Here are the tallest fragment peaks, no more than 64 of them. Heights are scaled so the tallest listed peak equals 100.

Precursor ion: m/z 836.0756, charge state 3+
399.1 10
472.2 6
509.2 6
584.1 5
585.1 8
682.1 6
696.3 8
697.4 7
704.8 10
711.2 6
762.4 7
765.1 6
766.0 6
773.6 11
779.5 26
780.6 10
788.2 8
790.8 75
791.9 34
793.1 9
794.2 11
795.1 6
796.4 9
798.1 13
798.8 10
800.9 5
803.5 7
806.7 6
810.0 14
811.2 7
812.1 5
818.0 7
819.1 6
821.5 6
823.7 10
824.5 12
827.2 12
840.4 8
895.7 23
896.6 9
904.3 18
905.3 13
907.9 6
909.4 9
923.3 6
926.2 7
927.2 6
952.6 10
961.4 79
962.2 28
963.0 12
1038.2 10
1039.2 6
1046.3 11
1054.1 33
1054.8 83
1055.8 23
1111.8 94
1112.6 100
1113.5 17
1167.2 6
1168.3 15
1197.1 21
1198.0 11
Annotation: [(509.2, "y4"), (704.8, "y12(2+)"), (762.4, "y13(2+) +D"), (790.8, "y14(2+) +G"), (840.4, "y15(2+) +V"), (904.3, "y16(2+) +Q"), (961.4, "y17(2+) +N"), (1054.8, "y18(2+) +W"), (1111.8, "y19(2+) +D"), (779.5, "y20(3+) +I"), (1197.1, "y21(2+) +G"), (798.8, "y21(3+)"), (399.1, "b4"), (585.1, "b5 +W"), (895.7, "y16-H2O(2+)"), (952.6, "y17-H2O(2+)"), (909.4, "b8-NH3")]
Plausible peptides:
- LGIDWNQVGDQLEDEGVESFKK [99%]
Chemical formula: C110H168N28O39
Calculated mass: 2505.2023 Da
Explained intensity: 46%
Backbone bonds with an ion: 11 of 21
Stretches of unproven order: Q11-E18, S19-K22

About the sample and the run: For digestion, trypsin was used. MS2 fragmentation method: CID. MS2 resolution: low (0.5 m/z tolerance).